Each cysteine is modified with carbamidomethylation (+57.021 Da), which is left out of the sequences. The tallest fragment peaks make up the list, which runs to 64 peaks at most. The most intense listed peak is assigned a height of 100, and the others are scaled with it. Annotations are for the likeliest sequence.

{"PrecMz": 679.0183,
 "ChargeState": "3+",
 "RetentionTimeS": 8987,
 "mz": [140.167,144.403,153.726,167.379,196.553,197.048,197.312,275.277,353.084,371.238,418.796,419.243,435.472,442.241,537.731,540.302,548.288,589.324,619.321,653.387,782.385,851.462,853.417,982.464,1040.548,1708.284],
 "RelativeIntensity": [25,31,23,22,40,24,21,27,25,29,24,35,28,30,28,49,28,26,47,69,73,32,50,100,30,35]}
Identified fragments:
y3: 419.243
b5: 540.302
y4: 548.288
y5: 619.321
b6: 653.387
y6: 782.385
y7: 853.417
y8: 982.464
Top candidate: PLTVEIVDSVEAYAEMLR
Probability correct: 90%
Not ruled out: none
Chemical formula: C90H147N21O30S
Theoretical neutral mass: 2034.0343 Da
Matched intensity: 47%
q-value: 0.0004
Measured neutral mass: 2034.033 Da

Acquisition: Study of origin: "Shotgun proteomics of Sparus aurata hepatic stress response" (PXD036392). The biological source of the sample is Sparus aurata. Digestion of the proteins employed trypsin. The instrument in this experiment was Q Exactive.